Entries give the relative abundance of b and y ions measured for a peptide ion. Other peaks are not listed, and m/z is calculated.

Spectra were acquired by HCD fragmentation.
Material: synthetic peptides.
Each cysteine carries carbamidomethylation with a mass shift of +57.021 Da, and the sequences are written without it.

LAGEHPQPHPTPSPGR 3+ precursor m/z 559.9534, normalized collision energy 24
<pre>
(185.128, 150) <b2>
(257.143, 114) <y5²⁺>
(356.193, 798) <y7²⁺>
(371.193, 71) <b4>
(473.249, 164) <y9²⁺>
(484.241, 710) <b9²⁺>
(508.251, 422) <b5>
(513.278, 930) <y5>
(583.291, 557) <b11²⁺>
(585.804, 999) <y11²⁺>
(614.326, 102) <y6>
(654.334, 455) <y12²⁺>
(711.378, 759) <y7>
(733.363, 47) <b7>
(747.366, 574) <y14²⁺>
(782.884, 160) <y15²⁺>
(967.474, 686) <b9>
</pre>

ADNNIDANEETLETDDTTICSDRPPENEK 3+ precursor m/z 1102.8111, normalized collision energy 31
<pre>
(147.113, 68) <y1>
(187.071, 198) <b2>
(276.155, 65) <y2>
(301.114, 250) <b3>
(390.198, 195) <y3>
(415.157, 974) <b4>
(435.227, 104) <y7²⁺>
(528.241, 417) <b5>
(536.257, 65) <y9²⁺>
(616.272, 303) <y10²⁺>
(672.814, 125) <y11²⁺>
(713.346, 693) <y6>
(723.338, 163) <y12²⁺>
(773.862, 221) <y13²⁺>
(831.375, 156) <y14²⁺>
(869.448, 638) <y7>
(888.889, 85) <y15²⁺>
(939.413, 400) <y16²⁺>
(957.391, 43) <b9>
(984.474, 106) <y8>
(1003.934, 256) <y17²⁺>
(1060.476, 341) <y18²⁺>
(1071.506, 309) <y9>
(1111.000, 460) <y19²⁺>
(1175.521, 337) <y20²⁺>
(1231.537, 999) <y10>
(1240.042, 264) <y21²⁺>
(1297.064, 321) <y22²⁺>
(1297.543, 379) <b23²⁺>
(1332.583, 320) <y23²⁺>
(1344.621, 282) <y11>
(1390.096, 728) <y24²⁺>
(1445.669, 248) <y12>
(1446.638, 265) <y25²⁺>
(1546.717, 245) <y13>
(1661.744, 197) <y14>
(1776.771, 155) <y15>
(1877.818, 254) <y16>
</pre>

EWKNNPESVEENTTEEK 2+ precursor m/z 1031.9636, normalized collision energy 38
<pre>
(147.113, 490) <y1>
(276.155, 686) <y2>
(316.129, 241) <b2>
(405.198, 327) <y3>
(506.246, 744) <y4>
(558.267, 511) <b4>
(607.293, 673) <y5>
(672.310, 411) <b5>
(696.312, 74) <y12²⁺>
(721.336, 887) <y6>
(850.379, 645) <y7>
(874.403, 89) <y15²⁺>
(967.442, 121) <y16²⁺>
(979.421, 999) <y8>
(1078.490, 382) <y9>
(1165.522, 462) <y10>
(1294.564, 99) <y11>
(1391.617, 899) <y12>
(1505.660, 108) <y13>
</pre>

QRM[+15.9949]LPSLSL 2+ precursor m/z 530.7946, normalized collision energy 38
<pre>
(132.102, 672) <y1>
(219.134, 999) <y2>
(273.147, 73) <b4²⁺>
(285.167, 104) <b2>
(321.673, 109) <b5²⁺>
(332.218, 28) <y3>
(365.189, 100) <b6²⁺>
(419.250, 40) <y4>
(421.731, 21) <b7²⁺>
(432.202, 222) <b3>
(516.303, 51) <y5>
(545.286, 583) <b4>
(642.339, 22) <b5>
(729.371, 698) <b6>
(842.455, 197) <b7>
(929.487, 68) <b8>
</pre>

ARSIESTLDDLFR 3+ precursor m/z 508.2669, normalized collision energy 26
<pre>
(158.092, 2) <b3²⁺>
(175.119, 41) <y1>
(218.139, 3) <y3²⁺>
(228.146, 8) <b2>
(275.653, 6) <y4²⁺>
(279.156, 33) <b5²⁺>
(315.178, 7) <b3>
(322.187, 133) <y2>
(322.672, 18) <b6²⁺>
(333.166, 20) <y5²⁺>
(373.196, 54) <b7²⁺>
(389.708, 110) <y6²⁺>
(428.262, 94) <b4>
(429.738, 13) <b8²⁺>
(435.271, 159) <y3>
(440.232, 18) <y7²⁺>
(483.748, 8) <y8²⁺>
(487.251, 17) <b9²⁺>
(544.765, 8) <b10²⁺>
(550.298, 300) <y4>
(557.304, 215) <b5>
(601.307, 4) <b11²⁺>
(644.336, 133) <b6>
(665.325, 999) <y5>
(745.384, 429) <b7>
(778.409, 233) <y6>
(858.468, 34) <b8>
(879.457, 28) <y7>
(966.489, 28) <y8>
(973.495, 6) <b9>
(1088.522, 16) <b10>
(1095.532, 2) <y9>
(1201.606, 2) <b11>
</pre>

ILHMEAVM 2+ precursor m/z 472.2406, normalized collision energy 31
<pre>
(150.058, 999) <y1>
(227.175, 7) <b2>
(249.127, 75) <y2>
(312.662, 20) <b5²⁺>
(348.181, 24) <b6²⁺>
(364.234, 277) <b3>
(495.275, 82) <b4>
(624.317, 236) <b5>
(695.354, 751) <b6>
(717.306, 5) <y6>
(794.423, 123) <b7>
(830.390, 4) <y7>
</pre>

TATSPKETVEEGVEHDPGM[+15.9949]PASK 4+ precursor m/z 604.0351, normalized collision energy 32
<pre>
(147.113, 141) <y1>
(173.092, 866) <b2>
(234.145, 252) <y2>
(274.140, 66) <b3>
(305.182, 41) <y3>
(352.176, 45) <y7²⁺>
(362.162, 70) <y10³⁺>
(402.235, 667) <y4>
(478.219, 281) <y9²⁺>
(542.740, 140) <y10²⁺>
(592.274, 48) <y11²⁺>
(620.785, 469) <y12²⁺>
(652.639, 50) <y18³⁺>
(684.990, 669) <y19³⁺>
(703.344, 999) <y7>
(714.000, 187) <y20³⁺>
(715.362, 130) <b7>
(727.332, 234) <b21³⁺>
(747.683, 459) <y21³⁺>
(749.828, 569) <y14²⁺>
(771.362, 238) <y22³⁺>
(816.410, 450) <b8>
(818.371, 351) <y8>
(849.886, 143) <y16²⁺>
(914.407, 218) <y17²⁺>
(955.430, 162) <y9>
(978.454, 71) <y18²⁺>
(1026.981, 59) <y19²⁺>
</pre>

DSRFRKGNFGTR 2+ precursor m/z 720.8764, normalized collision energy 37
<pre>
(175.119, 444) <y1>
(276.167, 40) <y2>
(333.188, 40) <y3>
(359.167, 75) <b3>
(480.257, 78) <y4>
(481.252, 43) <b8²⁺>
(541.796, 45) <y9²⁺>
(554.786, 44) <b9²⁺>
(583.297, 34) <b10²⁺>
(594.299, 50) <y5>
(619.847, 85) <y10²⁺>
(651.321, 208) <y6>
(662.337, 42) <b5>
(663.363, 999) <y11²⁺>
(779.416, 214) <y7>
(1082.585, 60) <y9>
</pre>

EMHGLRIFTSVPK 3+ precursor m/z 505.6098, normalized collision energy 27
<pre>
(147.113, 150) <y1>
(244.166, 999) <y2>
(261.090, 60) <b2>
(362.682, 17) <b6²⁺>
(398.149, 131) <b3>
(474.287, 52) <y8²⁺>
(492.758, 23) <b8²⁺>
(530.829, 71) <y9²⁺>
(531.314, 95) <y5>
(543.282, 47) <b9²⁺>
(559.340, 711) <y10²⁺>
(586.798, 358) <b10²⁺>
(627.870, 743) <y11²⁺>
(636.332, 155) <b11²⁺>
(678.382, 24) <y6>
(684.858, 13) <b12²⁺>
(693.390, 25) <y12²⁺>
(791.466, 20) <y7>
(1172.588, 60) <b10>
</pre>

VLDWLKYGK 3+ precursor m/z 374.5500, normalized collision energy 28
<pre>
(147.113, 617) <y1>
(204.134, 272) <y2>
(213.160, 254) <b2>
(367.198, 584) <y3>
(397.732, 494) <y6²⁺>
(455.245, 914) <y7²⁺>
(495.293, 726) <y4>
(511.787, 751) <y8²⁺>
(608.377, 999) <y5>
</pre>

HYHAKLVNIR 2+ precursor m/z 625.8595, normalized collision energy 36
<pre>
(175.119, 492) <y1>
(301.130, 805) <b2>
(475.798, 394) <y8²⁺>
(557.330, 105) <y9²⁺>
(742.493, 376) <y6>
(813.531, 800) <y7>
(950.589, 999) <y8>
(1113.653, 130) <y9>
</pre>

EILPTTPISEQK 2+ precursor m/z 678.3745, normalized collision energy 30
<pre>
(147.113, 39) <y1>
(243.134, 939) <b2>
(275.171, 53) <y2>
(351.195, 40) <y6²⁺>
(356.218, 110) <b3>
(401.719, 25) <y7²⁺>
(404.214, 15) <y3>
(452.243, 4) <y8²⁺>
(453.271, 6) <b4>
(491.246, 106) <y4>
(500.769, 914) <y9²⁺>
(557.311, 244) <y10²⁺>
(604.330, 16) <y5>
(655.366, 4) <b6>
(701.383, 453) <y6>
(802.430, 167) <y7>
(903.478, 145) <y8>
(1000.531, 999) <y9>
(1113.615, 93) <y10>
</pre>

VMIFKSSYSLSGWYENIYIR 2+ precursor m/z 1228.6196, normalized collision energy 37
<pre>
(175.119, 268) <y1>
(231.116, 999) <b2>
(344.200, 227) <b3>
(451.266, 197) <y3>
(678.393, 294) <y5>
(807.436, 87) <y6>
(970.499, 142) <y7>
(1213.600, 246) <y9>
(1300.632, 340) <y10>
(1413.716, 128) <y11>
(1500.748, 279) <y12>
(1750.844, 125) <y14>
(1837.875, 233) <y15>
</pre>

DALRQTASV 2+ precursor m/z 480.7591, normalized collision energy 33
<pre>
(118.086, 410) <y1>
(187.071, 108) <b2>
(205.118, 999) <y2>
(228.632, 4) <b4²⁺>
(276.155, 12) <y3>
(292.661, 11) <b5²⁺>
(300.155, 17) <b3>
(343.185, 47) <b6²⁺>
(377.203, 4) <y4>
(456.257, 111) <b4>
(584.315, 81) <b5>
(661.363, 77) <y6>
(685.363, 245) <b6>
(756.400, 340) <b7>
(774.447, 82) <y7>
(843.432, 175) <b8>
</pre>